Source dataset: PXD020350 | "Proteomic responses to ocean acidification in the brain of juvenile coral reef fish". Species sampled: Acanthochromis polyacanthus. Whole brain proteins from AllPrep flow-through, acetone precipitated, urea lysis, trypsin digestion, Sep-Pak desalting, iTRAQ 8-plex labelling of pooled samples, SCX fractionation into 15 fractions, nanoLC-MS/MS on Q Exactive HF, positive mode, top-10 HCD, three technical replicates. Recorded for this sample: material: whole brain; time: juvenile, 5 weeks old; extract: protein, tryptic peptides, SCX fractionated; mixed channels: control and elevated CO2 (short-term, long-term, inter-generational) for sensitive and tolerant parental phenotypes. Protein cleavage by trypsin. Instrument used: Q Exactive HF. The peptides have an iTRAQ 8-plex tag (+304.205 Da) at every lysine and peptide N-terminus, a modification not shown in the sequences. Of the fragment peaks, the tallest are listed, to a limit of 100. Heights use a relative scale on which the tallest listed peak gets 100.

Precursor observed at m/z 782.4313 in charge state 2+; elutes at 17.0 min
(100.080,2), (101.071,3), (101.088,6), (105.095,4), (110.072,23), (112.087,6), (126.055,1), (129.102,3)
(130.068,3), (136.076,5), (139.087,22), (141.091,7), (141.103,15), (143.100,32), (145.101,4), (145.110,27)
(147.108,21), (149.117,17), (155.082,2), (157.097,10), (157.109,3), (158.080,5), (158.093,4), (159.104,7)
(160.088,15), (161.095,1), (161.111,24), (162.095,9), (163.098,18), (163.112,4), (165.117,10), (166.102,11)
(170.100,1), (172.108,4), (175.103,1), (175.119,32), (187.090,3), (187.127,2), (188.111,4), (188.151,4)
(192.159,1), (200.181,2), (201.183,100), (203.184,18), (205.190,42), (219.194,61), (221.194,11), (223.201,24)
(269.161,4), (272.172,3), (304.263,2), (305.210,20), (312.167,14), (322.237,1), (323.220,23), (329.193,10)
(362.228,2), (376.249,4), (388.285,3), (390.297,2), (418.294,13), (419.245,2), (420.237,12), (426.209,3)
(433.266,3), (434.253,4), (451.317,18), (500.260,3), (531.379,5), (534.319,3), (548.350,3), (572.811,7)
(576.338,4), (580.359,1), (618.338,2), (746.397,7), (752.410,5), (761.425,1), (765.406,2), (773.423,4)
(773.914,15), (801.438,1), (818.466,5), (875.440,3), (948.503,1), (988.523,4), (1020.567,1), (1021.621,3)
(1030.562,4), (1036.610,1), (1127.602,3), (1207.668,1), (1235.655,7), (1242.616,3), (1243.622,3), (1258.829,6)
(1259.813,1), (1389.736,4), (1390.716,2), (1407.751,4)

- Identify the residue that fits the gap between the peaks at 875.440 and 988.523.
  Peak-to-peak difference 113.083; matches leucine or isoleucine (L/I), residue mass 113.084.

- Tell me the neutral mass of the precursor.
  The calculation (m/z − 1.00728) × 2 returns 1562.848 Da.

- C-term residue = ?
  It is arginine (R).

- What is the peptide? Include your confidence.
    DRLEFVGNPGR (confident)

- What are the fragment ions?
  112.087 Imm-R-NH3, 157.109 y1-H2O, 158.093 y1-NH3, 175.119 y1, 305.210 whole tag, 312.167 y3-NH3, 329.193 y3, 420.237 b1, 426.209 y4-NH3, 500.260 y5, 548.350 a2, 572.811 y10++, 576.338 b2, 618.338 b8++, 746.397 y7, 773.423 prec-H2O++, 773.914 prec-NH3++, 801.438 b4-NH3, 818.466 b4, 875.440 y8, 948.503 b5-NH3, 988.523 y9, 1127.602 y10-NH3, 1207.668 a8, 1235.655 b8, 1389.736 b10

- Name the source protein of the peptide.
  Myelin protein zero (A0A3Q1GUQ3), residues 119 to 129 (not unique: other genes encoding it, 2).